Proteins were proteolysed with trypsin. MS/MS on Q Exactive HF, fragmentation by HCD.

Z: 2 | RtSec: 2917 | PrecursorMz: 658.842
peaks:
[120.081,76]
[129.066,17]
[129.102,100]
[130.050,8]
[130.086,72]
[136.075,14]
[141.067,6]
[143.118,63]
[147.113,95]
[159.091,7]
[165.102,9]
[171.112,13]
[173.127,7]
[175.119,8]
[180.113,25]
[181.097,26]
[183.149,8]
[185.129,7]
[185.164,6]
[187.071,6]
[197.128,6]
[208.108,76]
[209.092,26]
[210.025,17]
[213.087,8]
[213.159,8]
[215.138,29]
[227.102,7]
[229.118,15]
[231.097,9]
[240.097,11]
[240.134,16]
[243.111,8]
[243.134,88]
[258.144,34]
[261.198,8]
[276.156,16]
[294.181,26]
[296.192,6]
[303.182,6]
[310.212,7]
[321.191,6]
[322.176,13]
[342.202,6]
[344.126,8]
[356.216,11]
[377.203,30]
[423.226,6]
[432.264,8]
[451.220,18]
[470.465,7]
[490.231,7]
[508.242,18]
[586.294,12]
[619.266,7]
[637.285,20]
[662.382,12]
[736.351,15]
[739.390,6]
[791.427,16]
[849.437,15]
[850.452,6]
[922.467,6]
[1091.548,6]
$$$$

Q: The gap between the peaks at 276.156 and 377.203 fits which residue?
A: The match is threonine (T): gap 101.047, residue mass 101.048.

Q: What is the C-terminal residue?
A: Lysine, K.

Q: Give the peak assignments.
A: [(129.10, "y1-H2O"), (130.09, "y1-NH3"), (147.11, "y1"), (185.16, "int. LV-CO"), (208.11, "b2-H2O"), (209.09, "b2-NH3"), (213.09, "int. TE-H2O"), (213.16, "int. LV"), (215.14, "int. LE-CO"), (229.12, "int. VE"), (231.10, "int. TE"), (243.13, "int. LE"), (258.14, "y2-H2O"), (276.16, "y2"), (321.19, "b3-H2O"), (322.18, "b3-NH3"), (342.20, "int. ELV"), (356.22, "int. LEL"), (377.20, "y3"), (451.22, "b4-NH3"), (490.23, "y4-H2O"), (508.24, "y4"), (586.29, "y10-NH3^2"), (637.29, "y5"), (662.38, "b6-H2O"), (736.35, "y6"), (791.43, "b7-H2O"), (849.44, "y7"), (922.47, "b8-H2O")]

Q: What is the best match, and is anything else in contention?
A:
1) QPLELVEMTEK, probability 0.99

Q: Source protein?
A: Small ribosomal subunit protein uS9 (rpsI, A0ABU5W4Z0, Aeromonas caviae), residues 50 to 60; the same sequence is also encoded elsewhere (other genes: 2).

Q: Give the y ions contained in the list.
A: y1, y2, y3, y4, y5, y6 and y7.